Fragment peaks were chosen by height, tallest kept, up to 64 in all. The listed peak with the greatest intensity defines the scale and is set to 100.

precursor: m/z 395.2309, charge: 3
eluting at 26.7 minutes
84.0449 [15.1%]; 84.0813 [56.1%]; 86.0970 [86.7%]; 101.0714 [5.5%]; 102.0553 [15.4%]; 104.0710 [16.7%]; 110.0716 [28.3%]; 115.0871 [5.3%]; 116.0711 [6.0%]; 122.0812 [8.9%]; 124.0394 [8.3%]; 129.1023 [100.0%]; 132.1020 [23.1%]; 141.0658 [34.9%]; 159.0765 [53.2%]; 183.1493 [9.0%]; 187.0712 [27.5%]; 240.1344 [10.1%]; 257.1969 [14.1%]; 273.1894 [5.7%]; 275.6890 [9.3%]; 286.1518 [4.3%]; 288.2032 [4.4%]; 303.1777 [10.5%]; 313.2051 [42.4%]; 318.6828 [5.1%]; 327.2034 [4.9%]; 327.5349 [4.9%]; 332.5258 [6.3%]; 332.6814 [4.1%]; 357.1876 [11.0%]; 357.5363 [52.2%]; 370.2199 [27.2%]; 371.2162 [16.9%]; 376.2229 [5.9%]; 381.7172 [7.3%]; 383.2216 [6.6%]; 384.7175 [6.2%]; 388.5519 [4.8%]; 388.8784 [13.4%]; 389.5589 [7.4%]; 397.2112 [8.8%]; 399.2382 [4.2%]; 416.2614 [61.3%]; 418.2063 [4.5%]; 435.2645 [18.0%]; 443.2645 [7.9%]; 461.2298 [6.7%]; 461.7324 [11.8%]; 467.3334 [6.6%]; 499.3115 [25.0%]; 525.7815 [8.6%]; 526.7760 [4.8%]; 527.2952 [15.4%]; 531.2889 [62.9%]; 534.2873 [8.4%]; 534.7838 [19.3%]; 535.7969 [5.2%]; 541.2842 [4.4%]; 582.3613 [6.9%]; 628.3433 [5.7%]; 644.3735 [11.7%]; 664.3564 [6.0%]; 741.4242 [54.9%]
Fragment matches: 84.0449 is immonium E-H2O | 84.0813 is immonium K-NH3 | 86.0970 is immonium L/I | 101.0714 is immonium Q | 102.0553 is immonium E | 132.1020 is y1+ | 159.0765 is a2+ | 187.0712 is b2+ | 257.1969 is int. KK | 288.2032 is y2+ | 327.2034 is b6++ | 371.2162 is y6++ | 376.2229 is y9+++ | 384.7175 is b7++ | 389.5589 is precursor-NH3+++ | 399.2382 is y3-NH3+ | 416.2614 is y3+ | 435.2645 is y7++ | 443.2645 is b4+ | 467.3334 is int. KKPI | 499.3115 is y8++ | 531.2889 is y4+ | 644.3735 is y5+ | 741.4242 is y6+
Top hit: GEKKPIDQRL (0.99)
Formula: C51H90N16O16
Monoisotopic mass: 1182.6721 Da
Protein: 26S proteasome non-ATPase regulatory subunit 1 (PSMD1, Q99460)
Taxon: Homo sapiens
Stretches of unproven order: none

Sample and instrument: The specimen is from Homo sapiens. Sample conditions: strain: HMy2.C1R transfected with HLA-B*40:02; material: B lymphoblastoid cells; extract: HLA class I-bound peptides (W6/32 immunoaffinity, acid elution). The peptides went into the measurement without being digested by a protease. Mass spectrometer Q Exactive, fragmentation HCD.